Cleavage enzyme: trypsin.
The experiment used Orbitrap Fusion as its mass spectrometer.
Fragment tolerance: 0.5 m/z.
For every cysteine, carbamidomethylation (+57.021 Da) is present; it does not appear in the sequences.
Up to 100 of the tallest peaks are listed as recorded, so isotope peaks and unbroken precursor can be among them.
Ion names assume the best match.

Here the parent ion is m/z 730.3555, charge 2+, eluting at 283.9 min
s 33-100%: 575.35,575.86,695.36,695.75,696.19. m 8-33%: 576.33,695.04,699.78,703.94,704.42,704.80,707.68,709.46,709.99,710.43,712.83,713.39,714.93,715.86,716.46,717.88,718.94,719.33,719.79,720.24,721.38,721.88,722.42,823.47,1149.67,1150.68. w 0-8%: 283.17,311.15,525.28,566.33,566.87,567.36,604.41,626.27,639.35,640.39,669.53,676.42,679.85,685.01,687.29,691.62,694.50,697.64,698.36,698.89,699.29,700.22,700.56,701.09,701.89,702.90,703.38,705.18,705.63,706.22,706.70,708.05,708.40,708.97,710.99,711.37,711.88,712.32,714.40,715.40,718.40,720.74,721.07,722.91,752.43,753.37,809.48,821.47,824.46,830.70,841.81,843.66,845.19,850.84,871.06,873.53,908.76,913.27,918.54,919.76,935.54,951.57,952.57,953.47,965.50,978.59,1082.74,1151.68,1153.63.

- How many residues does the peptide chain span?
  12 amino acid residues.

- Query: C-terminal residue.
  Lysine, K.

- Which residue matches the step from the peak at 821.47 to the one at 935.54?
  Between the peaks lies a gap of 114.07, matching asparagine (N), for which the residue mass is 114.04.

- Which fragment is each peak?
  m/z 283.17: a2
m/z 311.15: b2
m/z 525.28: y4
m/z 575.35: y10^2
m/z 639.35: y5
m/z 708.40: b6
m/z 721.38: prec-H2O^2
m/z 752.43: y6
m/z 821.47: b7
m/z 823.47: y7
m/z 824.46: y7+i
m/z 935.54: b8
m/z 951.57: y8
m/z 952.57: y8+i
m/z 1149.67: y10
m/z 1150.68: y10+i
m/z 1153.63: b10

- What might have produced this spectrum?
  YFPTQALNFACK
Posterior probability: 0.99
Alternative assignments: n/a